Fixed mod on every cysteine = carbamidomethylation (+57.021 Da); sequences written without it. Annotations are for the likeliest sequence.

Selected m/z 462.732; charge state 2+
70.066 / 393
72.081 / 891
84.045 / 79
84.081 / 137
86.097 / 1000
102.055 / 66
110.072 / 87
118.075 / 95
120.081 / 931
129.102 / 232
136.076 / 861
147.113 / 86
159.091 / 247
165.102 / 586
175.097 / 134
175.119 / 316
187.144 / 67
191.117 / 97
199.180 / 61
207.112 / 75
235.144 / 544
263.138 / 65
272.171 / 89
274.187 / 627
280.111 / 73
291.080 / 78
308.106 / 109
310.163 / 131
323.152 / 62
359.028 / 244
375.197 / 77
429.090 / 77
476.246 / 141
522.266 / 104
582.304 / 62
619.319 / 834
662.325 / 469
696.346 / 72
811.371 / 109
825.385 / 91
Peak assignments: 72.081 is imm. V; 136.076 is imm. Y; 159.091 is imm. W; 175.119 is y1; 235.144 is a2; 263.138 is b2; 274.187 is y2; 323.152 is y5-NH3(2+); 476.246 is y4; 662.325 is y5; 825.385 is y6
Candidate: VYWSDVR, 99%
Modified residues: none
Calculated mass: 923.4501 Da
Bonds covered: 5 of 6
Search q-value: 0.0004
Protein match: Prolow-density lipoprotein receptor-related protein 1 (LRP1, Q07954)
Residues the ladder does not order: S4-D5

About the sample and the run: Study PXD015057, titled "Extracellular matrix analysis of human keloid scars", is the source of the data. The sample was sourced from Homo sapiens. Digestion enzyme: trypsin. For these measurements the instrument was Q Exactive.